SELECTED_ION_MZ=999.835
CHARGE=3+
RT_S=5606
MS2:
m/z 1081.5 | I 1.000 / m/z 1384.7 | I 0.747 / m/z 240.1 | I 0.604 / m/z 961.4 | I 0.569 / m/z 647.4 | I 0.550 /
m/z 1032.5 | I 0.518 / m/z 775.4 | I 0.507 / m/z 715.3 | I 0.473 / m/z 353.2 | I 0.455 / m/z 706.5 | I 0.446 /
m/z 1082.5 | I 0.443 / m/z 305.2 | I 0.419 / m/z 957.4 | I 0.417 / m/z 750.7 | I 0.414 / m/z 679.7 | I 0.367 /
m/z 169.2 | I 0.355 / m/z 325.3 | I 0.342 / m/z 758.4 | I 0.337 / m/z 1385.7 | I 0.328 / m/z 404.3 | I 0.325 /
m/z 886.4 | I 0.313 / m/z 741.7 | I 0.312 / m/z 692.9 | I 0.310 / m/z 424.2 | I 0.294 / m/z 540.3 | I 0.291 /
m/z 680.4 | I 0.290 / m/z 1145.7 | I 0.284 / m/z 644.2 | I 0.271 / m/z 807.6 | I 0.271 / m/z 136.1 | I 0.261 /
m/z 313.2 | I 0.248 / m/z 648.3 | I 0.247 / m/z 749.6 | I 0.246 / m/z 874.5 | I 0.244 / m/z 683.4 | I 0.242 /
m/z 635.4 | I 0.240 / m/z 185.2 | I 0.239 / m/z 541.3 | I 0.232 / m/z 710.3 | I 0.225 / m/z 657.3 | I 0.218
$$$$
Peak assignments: 305.2 [y3] | 404.3 [y4] | 647.4 [y6] | 775.4 [y7] | 874.5 [y8] | 961.4 [y9] | 1032.5 [y10] | 1145.7 [y11] | 1384.7 [y14] | 692.9 [y14^2] | 749.6 [y15^2] | 540.3 [b6] | 758.4 [b8] | 886.4 [b9] | 957.4 [b10] | 715.3 [b16^2] | 750.7 [b17^2] | 807.6 [b18^2] | 706.5 [b16-H2O^2] | 635.4 [b14-H2O^2 or y13-H2O^2] | 644.2 [b14^2 or y13^2] | 648.3 [y6 M+1] | 1385.7 [y14 M+1]
First choice: GGGRPDM[Oxidation]AQAGGTDAAALPAALASVQGWVSAK (0.99)
Chemical formula: C127H205N39O43S | Cleavages seen: 15 of 31 | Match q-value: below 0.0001 | Neutral mass: 2996.483 Da

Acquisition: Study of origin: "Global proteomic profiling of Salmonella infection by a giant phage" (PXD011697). The sample is from Salmonella phage SPN3US. Sample conditions: material: cells; medium: M9CA medium with glucose. The digestion used trypsin. The mass spectrometer used for acquisition was Orbitrap Fusion Lumos. The fragment scans are low resolution (about ±0.5 m/z).